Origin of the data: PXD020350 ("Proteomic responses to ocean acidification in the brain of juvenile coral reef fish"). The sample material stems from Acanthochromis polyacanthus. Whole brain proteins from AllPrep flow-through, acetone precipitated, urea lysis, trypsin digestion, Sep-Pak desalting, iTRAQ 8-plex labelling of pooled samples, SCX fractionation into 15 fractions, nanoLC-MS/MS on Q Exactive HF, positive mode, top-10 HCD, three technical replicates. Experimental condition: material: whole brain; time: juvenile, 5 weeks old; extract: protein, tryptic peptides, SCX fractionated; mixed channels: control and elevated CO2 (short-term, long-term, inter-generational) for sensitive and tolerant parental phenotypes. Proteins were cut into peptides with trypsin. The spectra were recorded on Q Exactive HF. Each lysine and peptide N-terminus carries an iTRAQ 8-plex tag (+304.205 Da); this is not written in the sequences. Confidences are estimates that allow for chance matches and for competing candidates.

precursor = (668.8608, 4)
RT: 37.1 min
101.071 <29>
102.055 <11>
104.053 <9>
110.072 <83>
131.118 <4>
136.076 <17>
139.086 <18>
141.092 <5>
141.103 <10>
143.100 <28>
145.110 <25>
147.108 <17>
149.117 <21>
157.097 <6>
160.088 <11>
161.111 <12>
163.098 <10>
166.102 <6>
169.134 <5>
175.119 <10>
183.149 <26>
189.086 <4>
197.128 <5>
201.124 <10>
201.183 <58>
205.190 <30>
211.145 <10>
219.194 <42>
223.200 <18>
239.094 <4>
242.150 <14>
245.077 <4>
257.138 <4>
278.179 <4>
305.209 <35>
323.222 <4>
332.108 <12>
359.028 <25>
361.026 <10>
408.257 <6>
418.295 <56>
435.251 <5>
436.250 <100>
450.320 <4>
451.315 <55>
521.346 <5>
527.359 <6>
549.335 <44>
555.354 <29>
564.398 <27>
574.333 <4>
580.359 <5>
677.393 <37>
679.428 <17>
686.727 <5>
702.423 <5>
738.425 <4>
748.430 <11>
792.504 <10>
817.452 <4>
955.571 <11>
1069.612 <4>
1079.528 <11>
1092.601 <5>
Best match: MLQASEDLLM[Oxidation]QHYIDLK
Confidence in the match: very strong, 99%
PTMs: oxidation on M10
Theoretical neutral mass: 2671.4175 Da
Measured neutral mass: 2671.414 Da
Peaks accounted for:
101.071 <29> <imm(Q)>
102.055 <11> <imm(E)>
104.053 <9> <imm(M)>
110.072 <83> <imm(H)>
131.118 <4> <unknown>
136.076 <17> <imm(Y)>
139.086 <18> <unknown>
141.092 <5> <unknown>
141.103 <10> <unknown>
143.100 <28> <unknown>
145.110 <25> <unknown>
147.108 <17> <unknown>
149.117 <21> <unknown>
157.097 <6> <unknown>
160.088 <11> <unknown>
161.111 <12> <unknown>
163.098 <10> <unknown>
166.102 <6> <unknown>
169.134 <5> <unknown>
175.119 <10> <unknown>
183.149 <26> <unknown>
189.086 <4> <unknown>
197.128 <5> <unknown>
201.124 <10> <unknown>
201.183 <58> <unknown>
205.190 <30> <unknown>
211.145 <10> <unknown>
219.194 <42> <unknown>
223.200 <18> <unknown>
239.094 <4> <unknown>
242.150 <14> <unknown>
245.077 <4> <unknown>
257.138 <4> <unknown>
278.179 <4> <unknown>
305.209 <35> <tag ion>
323.222 <4> <unknown>
332.108 <12> <internal SED>
359.028 <25> <unknown>
361.026 <10> <unknown>
408.257 <6> <a1+>
418.295 <56> <unknown>
435.251 <5> <unknown>
436.250 <100> <b1+>
450.320 <4> <unknown>
451.315 <55> <y1+>
521.346 <5> <unknown>
527.359 <6> <unknown>
549.335 <44> <b2+>
555.354 <29> <unknown>
564.398 <27> <y2+>
574.333 <4> <unknown>
580.359 <5> <unknown>
677.393 <37> <b3+>
679.428 <17> <y3+>
686.727 <5> <unknown>
702.423 <5> <unknown>
738.425 <4> <unknown>
748.430 <11> <b4+>
792.504 <10> <y4+>
817.452 <4> <b5-H2O+>
955.571 <11> <y5+>
1069.612 <4> <unknown>
1079.528 <11> <b7+>
1092.601 <5> <unknown>